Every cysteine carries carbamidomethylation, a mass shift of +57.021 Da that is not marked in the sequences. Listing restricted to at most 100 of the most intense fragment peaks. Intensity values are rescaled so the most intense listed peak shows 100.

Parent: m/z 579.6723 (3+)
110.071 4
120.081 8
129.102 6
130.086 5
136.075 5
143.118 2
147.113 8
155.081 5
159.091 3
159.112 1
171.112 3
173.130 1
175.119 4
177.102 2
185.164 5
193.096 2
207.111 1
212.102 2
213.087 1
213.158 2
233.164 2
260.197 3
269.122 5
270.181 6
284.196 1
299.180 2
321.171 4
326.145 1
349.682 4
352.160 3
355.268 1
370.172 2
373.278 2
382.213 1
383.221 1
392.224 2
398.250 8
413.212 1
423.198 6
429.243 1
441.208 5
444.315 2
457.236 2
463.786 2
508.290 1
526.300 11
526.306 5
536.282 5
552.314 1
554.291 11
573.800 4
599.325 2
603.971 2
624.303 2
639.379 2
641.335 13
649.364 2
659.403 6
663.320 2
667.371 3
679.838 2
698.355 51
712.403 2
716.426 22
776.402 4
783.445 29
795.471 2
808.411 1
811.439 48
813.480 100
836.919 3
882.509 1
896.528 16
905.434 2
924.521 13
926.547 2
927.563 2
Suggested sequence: RAAVQDGILPGGGTALLK
Certainty: 99%
PTMs: none
Chemical formula: C76H133N23O23
Theoretical neutral mass: 1735.9945 Da
Bond coverage: 13 of 17
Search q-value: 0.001
Protein match: Chaperone ATPase (DASC09_038760, A0AAV5QPB2)
Residues: 426-443
Neutral mass: 1735.995 Da
Annotated peaks: y1 (147.113); y2 (260.197); y3 (373.278); y4 (444.315); y7 (659.403); y8 (716.426); y9 (813.480); y10++ (463.786); b3 (299.180); b4 (398.250); b5 (526.306); b6 (641.335); b6++ (321.171); b7 (698.355); b7++ (349.682); b8 (811.439); b9 (924.521); y1-H2O (129.102); y1-NH3 (130.086); y3-H2O (355.268); y9-H2O (795.471); b5-H2O (508.290); b6-NH3 (624.303); a8 (783.445); a9 (896.528); internal AV-CO (143.118); internal PG (155.081); internal AV (171.112); internal PGG (212.102); internal PGGG (269.122); internal GIL (284.196); internal PGGGT (370.172); internal PGGGTA (441.208)

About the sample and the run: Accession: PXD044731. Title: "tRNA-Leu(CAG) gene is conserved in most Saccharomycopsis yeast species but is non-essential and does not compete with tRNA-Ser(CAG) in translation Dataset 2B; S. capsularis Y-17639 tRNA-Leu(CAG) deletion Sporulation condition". The analysed material came from Saccharomycopsis capsularis. Experimental condition: strain: NRRL Y-17639; genotype: tRNA-Leu(CAG) deletion; material: cells; treatment: sporulation condition; medium: YM agar; time: 24 days at 25 °C. Enzyme: trypsin. What were the spectra measured on? Q Exactive. The peak lists were processed by MaxQuant, which moves fragments of known charge to their 1+ m/z.